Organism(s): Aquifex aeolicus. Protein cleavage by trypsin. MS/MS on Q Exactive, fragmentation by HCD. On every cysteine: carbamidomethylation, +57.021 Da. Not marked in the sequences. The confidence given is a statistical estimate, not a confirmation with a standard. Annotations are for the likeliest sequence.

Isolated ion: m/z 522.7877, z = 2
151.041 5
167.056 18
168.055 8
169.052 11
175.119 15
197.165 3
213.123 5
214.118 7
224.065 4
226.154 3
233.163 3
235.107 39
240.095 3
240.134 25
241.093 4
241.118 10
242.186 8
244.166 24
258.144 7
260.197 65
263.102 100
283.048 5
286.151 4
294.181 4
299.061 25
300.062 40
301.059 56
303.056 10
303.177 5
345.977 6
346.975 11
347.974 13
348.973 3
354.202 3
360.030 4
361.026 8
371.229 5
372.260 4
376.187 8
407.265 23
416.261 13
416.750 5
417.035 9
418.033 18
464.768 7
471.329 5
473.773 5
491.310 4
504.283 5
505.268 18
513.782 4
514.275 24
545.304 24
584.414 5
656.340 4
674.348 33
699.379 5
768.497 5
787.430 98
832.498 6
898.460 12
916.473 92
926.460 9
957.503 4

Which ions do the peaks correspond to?
175.119: y(1), 303.177: y(2), 416.261: y(3), 545.304: y(4), 674.348: y(5), 787.430: y(6), 916.473: y(7), 258.144: b(2), 371.229: b(3), 286.151: y(2)-NH3, 656.340: y(5)-H2O, 898.460: y(7)-H2O, 240.134: b(2)-H2O, 241.118: b(2)-NH3, 354.202: b(3)-NH3, 513.782: p-H2O 2+, 514.275: p-NH3 2+

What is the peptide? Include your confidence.
KELEELQR
Match confidence: 0.99

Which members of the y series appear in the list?
y1, y2, y3, y4, y5, y6 and y7.

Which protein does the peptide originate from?
Ribonuclease Y (rny, O67622), residues 177 to 184.

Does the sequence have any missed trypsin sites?
1, on the C-terminal side of K1.

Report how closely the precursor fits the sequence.
The theoretical value, m/z 522.7878, yields a relative error of -0.3 ppm.